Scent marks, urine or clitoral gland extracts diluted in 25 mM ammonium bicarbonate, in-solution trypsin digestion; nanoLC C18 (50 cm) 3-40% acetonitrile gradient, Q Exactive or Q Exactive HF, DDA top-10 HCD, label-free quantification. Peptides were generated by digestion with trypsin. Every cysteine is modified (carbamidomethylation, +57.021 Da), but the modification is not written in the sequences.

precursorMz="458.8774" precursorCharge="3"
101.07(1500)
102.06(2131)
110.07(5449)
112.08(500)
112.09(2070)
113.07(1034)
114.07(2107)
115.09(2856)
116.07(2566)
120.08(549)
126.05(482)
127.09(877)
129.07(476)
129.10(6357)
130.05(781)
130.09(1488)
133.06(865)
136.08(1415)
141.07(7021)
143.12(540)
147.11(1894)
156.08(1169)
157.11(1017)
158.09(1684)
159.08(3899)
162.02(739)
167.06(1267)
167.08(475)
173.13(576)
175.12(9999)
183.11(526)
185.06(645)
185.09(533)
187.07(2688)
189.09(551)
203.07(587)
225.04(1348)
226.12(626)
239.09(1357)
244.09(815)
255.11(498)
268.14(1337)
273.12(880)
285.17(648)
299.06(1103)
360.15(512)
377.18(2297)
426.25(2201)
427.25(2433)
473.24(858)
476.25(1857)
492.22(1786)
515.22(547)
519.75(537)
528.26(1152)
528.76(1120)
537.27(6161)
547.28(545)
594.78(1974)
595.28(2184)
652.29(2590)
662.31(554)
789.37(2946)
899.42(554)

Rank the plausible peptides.
ADDQRPSEVSDR (99%)

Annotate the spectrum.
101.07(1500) Imm-Q
102.06(2131) Imm-E
110.07(5449) ?
112.08(500) ?
112.09(2070) Imm-R-NH3
113.07(1034) ?
114.07(2107) ?
115.09(2856) ?
116.07(2566) ?
120.08(549) ?
126.05(482) ?
127.09(877) ?
129.07(476) ?
129.10(6357) ?
130.05(781) ?
130.09(1488) ?
133.06(865) ?
136.08(1415) ?
141.07(7021) ?
143.12(540) ?
147.11(1894) ?
156.08(1169) ?
157.11(1017) y1-H2O
158.09(1684) y1-NH3
159.08(3899) a2
162.02(739) ?
167.06(1267) ?
167.08(475) ?
173.13(576) ?
175.12(9999) y1
183.11(526) ?
185.06(645) ?
185.09(533) ?
187.07(2688) b2
189.09(551) ?
203.07(587) ?
225.04(1348) ?
226.12(626) ?
239.09(1357) ?
244.09(815) ?
255.11(498) ?
268.14(1337) ?
273.12(880) y2-NH3
285.17(648) ?
299.06(1103) ?
360.15(512) y3-NH3
377.18(2297) y3
426.25(2201) ?
427.25(2433) ?
473.24(858) y8++
476.25(1857) y4
492.22(1786) ?
515.22(547) int. DDQR
519.75(537) ?
528.26(1152) y9-H2O++
528.76(1120) y9-NH3++
537.27(6161) y9++
547.28(545) ?
594.78(1974) y10++
595.28(2184) y10++ iso1
652.29(2590) y11++
662.31(554) ?
789.37(2946) y7
899.42(554) ?

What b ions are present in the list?
b2.

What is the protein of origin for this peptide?
Ig-like domain-containing protein (ENSRNOG00000065670, A0A8I6A668), residues 51 to 62.